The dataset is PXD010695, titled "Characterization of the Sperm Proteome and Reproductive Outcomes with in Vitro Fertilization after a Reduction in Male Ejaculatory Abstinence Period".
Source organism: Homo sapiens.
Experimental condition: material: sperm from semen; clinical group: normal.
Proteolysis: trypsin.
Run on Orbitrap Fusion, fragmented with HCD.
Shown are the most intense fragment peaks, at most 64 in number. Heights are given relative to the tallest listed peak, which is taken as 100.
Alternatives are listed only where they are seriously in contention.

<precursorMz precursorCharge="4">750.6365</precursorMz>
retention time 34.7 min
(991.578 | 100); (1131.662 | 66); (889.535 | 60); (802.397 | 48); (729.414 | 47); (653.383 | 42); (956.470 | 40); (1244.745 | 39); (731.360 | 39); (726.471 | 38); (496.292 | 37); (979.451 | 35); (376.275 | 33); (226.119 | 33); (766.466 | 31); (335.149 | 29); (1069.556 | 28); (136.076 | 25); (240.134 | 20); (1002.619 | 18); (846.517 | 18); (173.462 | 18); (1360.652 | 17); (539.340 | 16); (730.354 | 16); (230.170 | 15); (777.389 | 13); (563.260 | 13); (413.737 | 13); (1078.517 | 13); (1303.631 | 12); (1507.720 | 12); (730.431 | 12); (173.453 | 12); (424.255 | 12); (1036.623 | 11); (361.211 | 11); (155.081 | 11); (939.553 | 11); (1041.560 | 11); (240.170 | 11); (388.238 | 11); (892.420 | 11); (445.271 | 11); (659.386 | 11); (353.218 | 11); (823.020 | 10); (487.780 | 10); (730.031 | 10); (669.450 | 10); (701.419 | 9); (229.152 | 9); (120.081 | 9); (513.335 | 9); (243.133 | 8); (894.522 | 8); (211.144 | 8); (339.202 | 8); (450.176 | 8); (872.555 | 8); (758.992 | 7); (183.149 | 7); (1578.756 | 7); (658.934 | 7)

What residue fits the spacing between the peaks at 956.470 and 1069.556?
The interval measures 113.086 and matches leucine or isoleucine (L/I), residue mass 113.084.

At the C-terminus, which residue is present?
Arginine [R].

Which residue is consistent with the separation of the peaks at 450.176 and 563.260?
A difference of 113.084 is observed; it matches leucine or isoleucine (L/I), residue mass 113.084.

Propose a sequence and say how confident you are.
(tmt)-MPGTDAPGIPAALAFGPQVSDTLLDC(cam)R [very high]

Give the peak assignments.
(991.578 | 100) [none]; (1131.662 | 66) [none]; (889.535 | 60) [none]; (802.397 | 48) [b6]; (729.414 | 47) [none]; (653.383 | 42) [none]; (956.470 | 40) [b8]; (1244.745 | 39) [none]; (731.360 | 39) [b5]; (726.471 | 38) [none]; (496.292 | 37) [none]; (979.451 | 35) [y8]; (376.275 | 33) [none]; (226.119 | 33) [internal-APG]; (766.466 | 31) [none]; (335.149 | 29) [y2]; (1069.556 | 28) [b9]; (136.076 | 25) [none]; (240.134 | 20) [internal-PAA]; (1002.619 | 18) [none]; (846.517 | 18) [none]; (173.462 | 18) [none]; (1360.652 | 17) [y12]; (539.340 | 16) [none]; (730.354 | 16) [none]; (230.170 | 15) [intact tag]; (777.389 | 13) [y6]; (563.260 | 13) [y4]; (413.737 | 13) [none]; (1078.517 | 13) [y9]; (1303.631 | 12) [y11]; (1507.720 | 12) [y13]; (730.431 | 12) [none]; (173.453 | 12) [none]; (424.255 | 12) [internal-PAALA]; (1036.623 | 11) [none]; (361.211 | 11) [b1]; (155.081 | 11) [none]; (939.553 | 11) [none]; (1041.560 | 11) [a9]; (240.170 | 11) [none]; (388.238 | 11) [none]; (892.420 | 11) [y7]; (445.271 | 11) [none]; (659.386 | 11) [none]; (353.218 | 11) [internal-IPAA]; (823.020 | 10) [none]; (487.780 | 10) [none]; (730.031 | 10) [none]; (669.450 | 10) [none]; (701.419 | 9) [none]; (229.152 | 9) [none]; (120.081 | 9) [immonium F]; (513.335 | 9) [none]; (243.133 | 8) [none]; (894.522 | 8) [none]; (211.144 | 8) [none]; (339.202 | 8) [internal-APGI]; (450.176 | 8) [y3]; (872.555 | 8) [none]; (758.992 | 7) [none]; (183.149 | 7) [none]; (1578.756 | 7) [y14]; (658.934 | 7) [none]

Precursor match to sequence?
Calculated m/z 750.6347 implies an error of +2.5 ppm.

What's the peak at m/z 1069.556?
The ion b9 accounts for m/z 1069.556: the first 9 residues (MPGTDAPGI), charge 1+.